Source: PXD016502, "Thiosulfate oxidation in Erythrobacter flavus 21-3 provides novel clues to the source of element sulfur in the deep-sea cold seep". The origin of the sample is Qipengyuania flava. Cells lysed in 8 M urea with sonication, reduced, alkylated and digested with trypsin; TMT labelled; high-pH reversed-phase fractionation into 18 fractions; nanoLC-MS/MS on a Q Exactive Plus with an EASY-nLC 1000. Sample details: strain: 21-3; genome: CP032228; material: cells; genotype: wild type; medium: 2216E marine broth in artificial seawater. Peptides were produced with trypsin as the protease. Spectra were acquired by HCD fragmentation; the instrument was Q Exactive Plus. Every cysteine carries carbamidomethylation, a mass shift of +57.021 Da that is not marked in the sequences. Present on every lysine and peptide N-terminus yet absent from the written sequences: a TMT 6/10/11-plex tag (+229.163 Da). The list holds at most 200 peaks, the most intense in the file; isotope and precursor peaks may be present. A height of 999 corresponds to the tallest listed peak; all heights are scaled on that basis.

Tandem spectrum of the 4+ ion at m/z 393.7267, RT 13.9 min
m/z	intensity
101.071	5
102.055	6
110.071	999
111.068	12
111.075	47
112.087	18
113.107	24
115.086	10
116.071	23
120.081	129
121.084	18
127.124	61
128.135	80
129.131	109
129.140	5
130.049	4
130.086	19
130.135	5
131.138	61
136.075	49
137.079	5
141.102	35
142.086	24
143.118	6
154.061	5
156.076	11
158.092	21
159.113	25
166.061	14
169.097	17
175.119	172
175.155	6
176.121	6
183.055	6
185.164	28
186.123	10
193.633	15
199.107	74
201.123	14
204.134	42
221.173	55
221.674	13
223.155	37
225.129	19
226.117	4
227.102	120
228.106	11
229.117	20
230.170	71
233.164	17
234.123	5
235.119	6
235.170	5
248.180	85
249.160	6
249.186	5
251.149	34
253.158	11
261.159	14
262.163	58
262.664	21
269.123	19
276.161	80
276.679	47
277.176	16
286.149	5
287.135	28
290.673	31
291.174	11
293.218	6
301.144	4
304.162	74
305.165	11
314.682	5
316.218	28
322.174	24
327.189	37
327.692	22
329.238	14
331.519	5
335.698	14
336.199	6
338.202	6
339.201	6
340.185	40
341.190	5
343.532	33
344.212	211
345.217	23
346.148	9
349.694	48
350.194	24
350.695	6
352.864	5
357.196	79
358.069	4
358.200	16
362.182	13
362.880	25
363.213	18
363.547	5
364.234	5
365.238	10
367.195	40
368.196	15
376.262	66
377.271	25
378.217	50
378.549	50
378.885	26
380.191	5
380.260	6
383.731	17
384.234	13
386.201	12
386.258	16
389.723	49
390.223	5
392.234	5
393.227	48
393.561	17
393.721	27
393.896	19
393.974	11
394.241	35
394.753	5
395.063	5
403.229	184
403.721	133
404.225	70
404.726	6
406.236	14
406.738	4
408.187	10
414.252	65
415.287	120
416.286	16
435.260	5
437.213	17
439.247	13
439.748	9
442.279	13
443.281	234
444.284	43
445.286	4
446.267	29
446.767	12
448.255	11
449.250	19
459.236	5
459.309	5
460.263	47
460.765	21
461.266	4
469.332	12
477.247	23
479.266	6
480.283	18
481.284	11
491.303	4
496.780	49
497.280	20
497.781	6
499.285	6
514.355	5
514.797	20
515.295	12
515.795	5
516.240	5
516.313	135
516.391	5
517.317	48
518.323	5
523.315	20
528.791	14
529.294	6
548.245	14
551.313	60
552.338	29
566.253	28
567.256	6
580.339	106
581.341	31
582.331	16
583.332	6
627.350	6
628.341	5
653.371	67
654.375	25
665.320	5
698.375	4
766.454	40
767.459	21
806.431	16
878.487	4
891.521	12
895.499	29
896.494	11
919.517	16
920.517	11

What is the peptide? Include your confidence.
NVHPELHLVER
Probability: 0.99

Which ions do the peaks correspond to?
102.06 immonium E; 110.07 immonium H; 111.08 immonium H iso1; 112.09 immonium R-NH3; 127.12 reporter; 128.14 reporter; 129.13 reporter; 129.14 reporter; 130.14 reporter; 131.14 reporter; 158.09 y1-NH3+; 175.12 y1+; 176.12 y1+ iso1; 199.11 internal PE-CO; 201.12 internal VE-CO; 223.16 internal LH-CO; 227.10 internal PE; 228.11 internal PE iso1; 229.12 internal VE; 230.17 cleaved tag; 235.12 internal HP; 251.15 internal LH; 286.15 y2-H2O+; 287.14 y2-NH3+; 290.67 b3++; 291.17 b3++ iso1; 304.16 y2+; 305.17 y2+ iso1; 316.22 a1+; 322.17 internal PEL-H2O; 327.19 y5++; 327.69 y5++ iso1; 331.52 y8+++; 339.20 b4++; 340.19 internal PEL; 341.19 internal PEL iso1; 344.21 b1+; 345.22 b1+ iso1; 352.86 b7+++; 362.18 internal ELH-H2O; 364.23 internal LHL; 380.19 internal ELH; 383.73 y6++; 384.23 y6++ iso1; 386.20 y3-NH3+; 403.23 y3+; 403.72 b5++; 404.23 b5++ iso1; 404.73 b5++ iso2; 415.29 a2+; 416.29 a2+ iso1; 439.25 y7-H2O++; 439.75 y7-H2O++ iso1; 443.28 b2+; 444.28 b2+ iso1; 445.29 b2+ iso2; 448.26 y7++; 460.26 b6++; 460.77 b6++ iso1; 461.27 b6++ iso2; 477.25 internal HPEL; 496.78 y8++; 497.28 y8++ iso1; 497.78 y8++ iso2; 499.29 y4-NH3+; 516.31 y4+; 517.32 y4+ iso1; 518.32 y4+ iso2; 528.79 b7++; 529.29 b7++ iso1; 580.34 b3+; 581.34 b3+ iso1; 653.37 y5+; 654.38 y5+ iso1; 766.45 y6+; 767.46 y6+ iso1; 806.43 b5+; 891.52 a6+; 895.50 y7+; 896.49 y7+ iso1; 919.52 b6+; 920.52 b6+ iso1

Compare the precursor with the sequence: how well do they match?
Calculation gives m/z 393.7268, hence an error of -0.4 ppm.

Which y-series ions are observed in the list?
y1, y2, y3, y4, y5, y6, y7 and y8.

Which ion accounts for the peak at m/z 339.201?
m/z 339.201 corresponds to b4++, i.e. the first 4 residues (NVHP), charge 2+.